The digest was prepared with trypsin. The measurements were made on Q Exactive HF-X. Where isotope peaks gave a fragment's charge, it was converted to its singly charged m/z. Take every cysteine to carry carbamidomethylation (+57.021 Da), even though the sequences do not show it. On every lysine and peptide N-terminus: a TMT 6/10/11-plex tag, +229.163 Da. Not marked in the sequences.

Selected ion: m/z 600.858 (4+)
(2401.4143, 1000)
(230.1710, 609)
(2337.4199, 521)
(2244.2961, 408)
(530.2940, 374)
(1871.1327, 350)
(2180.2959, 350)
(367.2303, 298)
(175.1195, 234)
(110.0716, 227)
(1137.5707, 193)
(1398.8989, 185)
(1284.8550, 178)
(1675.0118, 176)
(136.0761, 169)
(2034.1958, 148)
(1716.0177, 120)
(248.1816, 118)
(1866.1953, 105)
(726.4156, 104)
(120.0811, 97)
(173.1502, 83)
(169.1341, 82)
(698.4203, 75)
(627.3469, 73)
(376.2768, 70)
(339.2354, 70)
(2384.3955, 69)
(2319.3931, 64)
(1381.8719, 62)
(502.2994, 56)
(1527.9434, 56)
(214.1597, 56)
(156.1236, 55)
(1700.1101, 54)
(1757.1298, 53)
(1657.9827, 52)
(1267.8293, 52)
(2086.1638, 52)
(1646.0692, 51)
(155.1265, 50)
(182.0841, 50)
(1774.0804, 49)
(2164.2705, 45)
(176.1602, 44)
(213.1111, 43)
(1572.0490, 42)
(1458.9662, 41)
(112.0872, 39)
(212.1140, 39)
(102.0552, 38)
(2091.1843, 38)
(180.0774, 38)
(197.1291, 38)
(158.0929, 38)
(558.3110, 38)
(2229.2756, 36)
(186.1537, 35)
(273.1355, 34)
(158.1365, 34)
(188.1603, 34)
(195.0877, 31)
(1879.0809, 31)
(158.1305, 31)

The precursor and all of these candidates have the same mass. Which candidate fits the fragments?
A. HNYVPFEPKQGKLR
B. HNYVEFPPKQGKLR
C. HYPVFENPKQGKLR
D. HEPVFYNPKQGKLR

HYPVFENPKQGKLR, listed as C. Matching the b and y ions to the spectrum gives 5 for A, 5 for B, 12 for C and 5 for D.

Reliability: high, 99%
Peak assignments: E immonium at 102.0552; H immonium at 110.0716; R-NH3 immonium at 112.0872; F immonium at 120.0811; Y immonium at 136.0761; y1-NH3 at 158.0929; y1 at 175.1195; cleaved tag at 230.1710; a1 at 339.2354; b1 at 367.2303; a2 at 502.2994; b2 at 530.2940; b3 at 627.3469; a4 at 698.4203; b4 at 726.4156; y7-NH3 at 1267.8293; y7 at 1284.8550; y8-NH3 at 1381.8719; y8 at 1398.8989; y9 at 1527.9434; y10-NH3 at 1657.9827; y10 at 1675.0118; y11 at 1774.0804; y12 at 1871.1327; y13 at 2034.1958